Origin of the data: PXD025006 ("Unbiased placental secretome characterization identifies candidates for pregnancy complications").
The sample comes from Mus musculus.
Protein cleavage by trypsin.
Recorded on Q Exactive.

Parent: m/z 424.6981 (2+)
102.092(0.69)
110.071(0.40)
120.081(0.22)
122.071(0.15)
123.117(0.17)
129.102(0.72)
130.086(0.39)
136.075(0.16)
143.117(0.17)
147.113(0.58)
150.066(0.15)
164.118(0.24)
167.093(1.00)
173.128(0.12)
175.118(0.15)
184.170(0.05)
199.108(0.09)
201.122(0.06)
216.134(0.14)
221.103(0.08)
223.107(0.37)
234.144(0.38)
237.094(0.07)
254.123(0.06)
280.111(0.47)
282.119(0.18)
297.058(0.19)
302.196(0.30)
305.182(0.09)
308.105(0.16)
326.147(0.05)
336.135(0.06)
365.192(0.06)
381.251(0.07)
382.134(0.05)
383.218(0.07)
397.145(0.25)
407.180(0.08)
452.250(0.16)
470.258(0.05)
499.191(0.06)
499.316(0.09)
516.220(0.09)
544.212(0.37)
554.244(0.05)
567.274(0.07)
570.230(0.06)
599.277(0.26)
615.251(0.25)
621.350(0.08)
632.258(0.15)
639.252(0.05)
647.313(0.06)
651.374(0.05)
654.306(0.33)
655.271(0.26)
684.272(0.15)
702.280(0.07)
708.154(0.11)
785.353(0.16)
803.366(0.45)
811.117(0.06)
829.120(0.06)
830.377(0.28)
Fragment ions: 110.071 imm. H, 120.081 imm. F, 129.102 y1-H2O, 130.086 y1-NH3, 147.113 y1, 167.093 a1, 216.134 y2-H2O, 234.144 y2, 254.123 a2, 282.119 b2, 305.182 y3, 397.145 b3, 452.250 y4, 516.220 a4, 544.212 b4, 567.274 y5, 615.251 b5, 654.306 y6, 684.272 b6-H2O, 702.280 b6
Assignment: H(cam)SDFASK
Posterior probability: 55%
Next best: (cam)-HSDFASK, probability 35%
Neutral mass: 847.382 Da